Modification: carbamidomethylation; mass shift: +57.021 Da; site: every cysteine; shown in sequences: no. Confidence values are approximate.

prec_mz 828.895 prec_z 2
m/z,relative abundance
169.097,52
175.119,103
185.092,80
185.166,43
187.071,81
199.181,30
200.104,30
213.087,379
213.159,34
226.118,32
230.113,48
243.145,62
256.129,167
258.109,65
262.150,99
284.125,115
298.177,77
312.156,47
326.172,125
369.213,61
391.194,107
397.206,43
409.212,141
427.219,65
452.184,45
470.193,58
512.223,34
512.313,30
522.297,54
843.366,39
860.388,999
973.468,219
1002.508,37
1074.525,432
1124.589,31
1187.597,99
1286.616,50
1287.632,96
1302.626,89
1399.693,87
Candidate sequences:
1. ADAPDITLPAWDESR | 0.99
Modified residues: none
Formula: C72H109N19O26
Theoretical neutral mass: 1655.7791 Da
Explained intensity: 76%
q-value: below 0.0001
From protein: L-aspartate oxidase (nadB, Q1LJD1)
Organism: Cupriavidus metallidurans
Measured neutral mass: 1655.775 Da
Residues whose order the peaks leave open: A1-D2, P9-D12
Fragment ions: 169.097: int(AP) | 175.119: y1 | 185.092: int(PD-CO) | 187.071: b2 | 213.087: int(PD) | 230.113: a3 | 258.109: b3 | 262.150: y2 | 284.125: int(DAP) | 326.172: int(PDI) | 391.194: y3 | 397.206: int(APDI) | 427.219: int(PDIT) | 452.184: b5-H2O | 470.193: b5 | 843.366: y7-NH3 | 860.388: y7 | 973.468: y8 | 1074.525: y9 | 1187.597: y10 | 1302.626: y11 | 1399.693: y12

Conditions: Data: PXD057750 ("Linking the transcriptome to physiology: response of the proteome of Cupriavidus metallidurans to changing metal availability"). Organism: Cupriavidus metallidurans CH34. Peptides were produced with trypsin as the protease. Instrument and fragmentation method: Orbitrap Exploris 480, HCD.